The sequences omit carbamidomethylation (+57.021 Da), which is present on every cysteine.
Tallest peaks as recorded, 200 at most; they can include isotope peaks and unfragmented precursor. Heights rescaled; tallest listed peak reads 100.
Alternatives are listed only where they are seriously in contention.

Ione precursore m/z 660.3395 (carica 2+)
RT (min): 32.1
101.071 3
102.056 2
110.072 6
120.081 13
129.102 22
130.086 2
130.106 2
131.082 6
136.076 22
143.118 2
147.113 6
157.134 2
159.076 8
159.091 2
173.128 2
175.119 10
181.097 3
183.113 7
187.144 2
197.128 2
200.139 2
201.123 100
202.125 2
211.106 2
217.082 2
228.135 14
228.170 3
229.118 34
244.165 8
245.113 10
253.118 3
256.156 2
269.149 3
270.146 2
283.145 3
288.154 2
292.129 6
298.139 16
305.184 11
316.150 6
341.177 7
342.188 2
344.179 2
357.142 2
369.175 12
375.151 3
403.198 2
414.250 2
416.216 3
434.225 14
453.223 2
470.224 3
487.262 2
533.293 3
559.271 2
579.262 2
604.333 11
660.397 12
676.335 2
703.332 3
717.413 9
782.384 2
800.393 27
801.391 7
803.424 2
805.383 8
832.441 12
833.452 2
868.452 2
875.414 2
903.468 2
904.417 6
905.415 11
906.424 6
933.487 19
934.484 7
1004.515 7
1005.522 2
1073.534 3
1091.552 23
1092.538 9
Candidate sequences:
1. DLSATDLAVESAK 0.99
Precursor mass error: +2.1 ppm
Intensity explained: 58%
Neutral mass: 1318.664 Da
Order taken from the database: D1-L2, S11-A12
Marked peaks: 147.11 y1+, 305.18 y3+, 434.23 y4+, 533.29 y5+, 604.33 y6+, 717.41 y7+, 832.44 y8+, 933.49 y9+, 1004.52 y10+, 1091.55 y11+, 229.12 b2+, 316.15 b3+, 129.10 y1-H2O+, 130.09 y1-NH3+, 200.14 y2-H2O+, 416.22 y4-H2O+, 1073.53 y11-H2O+, 211.11 b2-H2O+, 298.14 b3-H2O+, 369.18 b4-H2O+, 470.22 b5-H2O+, 201.12 a2+, 288.15 a3+, 131.08 internal-SA-CO, 159.08 internal-SA, 217.08 internal-TD, 375.15 internal-SATD, 102.06 immonium E, 130.11 y1-H2O+ isotope, 202.13 a2+ isotope, 934.48 y9+ isotope, 1005.52 y10+ isotope

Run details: The sample is from Myxococcus xanthus DK 1622. The sample: strain: DK1622 derivative. Peptides were produced with trypsin as the protease. Mass spectrometer used: Q Exactive.